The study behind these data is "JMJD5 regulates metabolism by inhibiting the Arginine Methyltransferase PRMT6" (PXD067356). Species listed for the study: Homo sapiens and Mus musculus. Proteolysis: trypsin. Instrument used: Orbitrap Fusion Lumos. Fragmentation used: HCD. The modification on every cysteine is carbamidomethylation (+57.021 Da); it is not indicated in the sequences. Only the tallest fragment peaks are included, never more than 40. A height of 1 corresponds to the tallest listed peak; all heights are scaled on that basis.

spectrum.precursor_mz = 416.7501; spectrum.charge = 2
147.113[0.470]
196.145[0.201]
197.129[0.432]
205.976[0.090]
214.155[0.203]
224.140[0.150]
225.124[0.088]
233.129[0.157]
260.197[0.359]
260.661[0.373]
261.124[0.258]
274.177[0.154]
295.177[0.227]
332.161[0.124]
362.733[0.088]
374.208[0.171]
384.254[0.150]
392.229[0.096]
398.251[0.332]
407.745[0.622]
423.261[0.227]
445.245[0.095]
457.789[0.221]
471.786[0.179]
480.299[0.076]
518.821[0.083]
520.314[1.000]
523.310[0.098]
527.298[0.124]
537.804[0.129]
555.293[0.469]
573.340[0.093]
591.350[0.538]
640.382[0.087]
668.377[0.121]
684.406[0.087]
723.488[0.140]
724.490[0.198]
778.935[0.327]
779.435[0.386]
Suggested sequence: QLAPYLK (99%)
Mods: none
Molecular formula: C40H65N9O10
Precursor mass error: +0.2 ppm
Share of listed intensity explained: 61%
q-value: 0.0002
Protein: E3 ubiquitin-protein ligase listerin (LTN1, O94822)
Residues: 139-145
Observed mass: 831.486 Da
Residues whose order the peaks leave open: Q1-L2
Annotation:
147.113[0.470] y1
196.145[0.201] ?
197.129[0.432] ?
205.976[0.090] ?
214.155[0.203] a2
224.140[0.150] b2-18
225.124[0.088] b2-17
233.129[0.157] int(PY-28)
260.197[0.359] y2
260.661[0.373] y4^2
261.124[0.258] int(PY)
274.177[0.154] ?
295.177[0.227] b3-18
332.161[0.124] int(APY)
362.733[0.088] ?
374.208[0.171] int(PYL)
384.254[0.150] ?
392.229[0.096] b4-18
398.251[0.332] ?
407.745[0.622] precursor-18^2
423.261[0.227] y3
445.245[0.095] int(LAPY)
457.789[0.221] ?
471.786[0.179] ?
480.299[0.076] ?
518.821[0.083] ?
520.314[1.000] y4
523.310[0.098] ?
527.298[0.124] ?
537.804[0.129] ?
555.293[0.469] b5-18
573.340[0.093] ?
591.350[0.538] y5
640.382[0.087] ?
668.377[0.121] b6-18
684.406[0.087] ?
723.488[0.140] ?
724.490[0.198] ?
778.935[0.327] ?
779.435[0.386] ?